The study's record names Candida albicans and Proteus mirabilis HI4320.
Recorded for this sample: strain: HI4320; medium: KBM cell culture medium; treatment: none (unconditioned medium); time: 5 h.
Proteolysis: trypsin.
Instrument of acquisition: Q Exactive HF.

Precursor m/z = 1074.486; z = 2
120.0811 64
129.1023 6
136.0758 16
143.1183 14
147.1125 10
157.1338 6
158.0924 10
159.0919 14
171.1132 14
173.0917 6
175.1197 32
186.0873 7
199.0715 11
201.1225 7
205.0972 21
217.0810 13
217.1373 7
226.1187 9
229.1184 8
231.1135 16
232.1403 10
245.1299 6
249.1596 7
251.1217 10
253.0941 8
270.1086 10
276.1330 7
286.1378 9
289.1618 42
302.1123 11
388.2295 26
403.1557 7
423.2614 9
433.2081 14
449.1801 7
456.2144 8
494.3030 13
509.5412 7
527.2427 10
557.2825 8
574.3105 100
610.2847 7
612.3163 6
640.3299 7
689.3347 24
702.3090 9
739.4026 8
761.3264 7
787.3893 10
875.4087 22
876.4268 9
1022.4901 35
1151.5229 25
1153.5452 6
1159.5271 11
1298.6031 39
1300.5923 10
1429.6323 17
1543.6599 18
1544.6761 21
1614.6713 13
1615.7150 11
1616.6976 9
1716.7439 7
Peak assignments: 120.0811: imm. F; 143.1183: int GI-CO; 158.0924: y1-NH3; 159.0919: imm. W; 171.1132: int GI; 173.0917: int TA; 175.1197: y1; 186.0873: int AN; 199.0715: int DT-H2O; 201.1225: int ID-CO; 205.0972: b2; 217.0810: int DT; 229.1184: int ID; 232.1403: y2; 286.1378: int GID; 289.1618: y3; 302.1123: int WD; 388.2295: y4; 433.2081: b4; 449.1801: int FWD; 557.2825: y5-NH3; 574.3105: y5; 689.3347: y6; 702.3090: b7-NH3; 875.4087: y7; 1022.4901: y8; 1151.5229: y9; 1298.6031: y10; 1429.6323: y11; 1543.6599: y12; 1544.6761: y12 isotope
Potential peptides: {"FGIDTANMFEFWDWVGGR": "99%"}
Calculated monoisotopic mass: 2146.9571 Da; Explained intensity: 69%; Backbone bonds with an ion: 14 of 17; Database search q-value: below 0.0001; Source protein: Glucose-6-phosphate isomerase (pgi, B4EYR8); Species: Proteus mirabilis; Order not shown by the fragments: F1-G2, I3-D4, T5-A6